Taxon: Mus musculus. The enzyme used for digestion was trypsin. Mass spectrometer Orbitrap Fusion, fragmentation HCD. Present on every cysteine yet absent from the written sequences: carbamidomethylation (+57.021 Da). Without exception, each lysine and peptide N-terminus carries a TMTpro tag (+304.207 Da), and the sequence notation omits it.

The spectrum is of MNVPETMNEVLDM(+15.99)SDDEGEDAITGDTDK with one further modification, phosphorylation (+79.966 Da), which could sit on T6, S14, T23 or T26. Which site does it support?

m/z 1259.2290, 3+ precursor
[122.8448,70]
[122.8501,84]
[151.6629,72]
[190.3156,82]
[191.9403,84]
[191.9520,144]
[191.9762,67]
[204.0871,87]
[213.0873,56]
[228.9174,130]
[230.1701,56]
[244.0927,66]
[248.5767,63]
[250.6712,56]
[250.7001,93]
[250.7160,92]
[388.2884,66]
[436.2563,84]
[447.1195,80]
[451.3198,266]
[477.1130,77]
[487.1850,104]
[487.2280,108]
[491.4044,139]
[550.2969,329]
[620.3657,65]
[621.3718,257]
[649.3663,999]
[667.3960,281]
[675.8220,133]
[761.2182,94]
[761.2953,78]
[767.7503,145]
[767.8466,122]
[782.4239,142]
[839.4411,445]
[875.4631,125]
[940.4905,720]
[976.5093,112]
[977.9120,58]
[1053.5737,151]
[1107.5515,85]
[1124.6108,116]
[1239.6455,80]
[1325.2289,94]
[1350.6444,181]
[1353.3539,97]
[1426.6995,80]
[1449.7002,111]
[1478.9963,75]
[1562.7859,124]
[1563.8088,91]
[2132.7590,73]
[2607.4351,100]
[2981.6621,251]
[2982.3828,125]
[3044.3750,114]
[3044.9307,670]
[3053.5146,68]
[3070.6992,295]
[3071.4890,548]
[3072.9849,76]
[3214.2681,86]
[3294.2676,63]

S14 is the modified position, so the peptide reads MNVPETMNEVLDM(+15.99)S(+79.97)DDEGEDAITGDTDK. ion(s): b6 at 976.5093, b10 at 1449.7002 and b11 at 1562.7859 | fits: S14 | does not fit: T6. The ions y6 at 940.4905, y7 at 1053.5737 and y8 at 1124.6108 fit S14 and not T23. When tested against y3 at 667.3960, y5 at 839.4411 and y6 at 940.4905, the placement at S14 holds and the placement at T26 does not.

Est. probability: 99%
Peak annotations: 244.09 = internal-NE, 436.26 = b1, 451.32 = y1, 550.30 = b2, 621.37 = a3, 649.37 = b3, 667.40 = y3, 782.42 = y4, 839.44 = y5, 875.46 = b5, 940.49 = y6, 976.51 = b6, 1053.57 = y7, 1107.55 = b7, 1124.61 = y8, 1239.65 = y9, 1350.64 = b9, 1449.70 = b10, 1562.79 = b11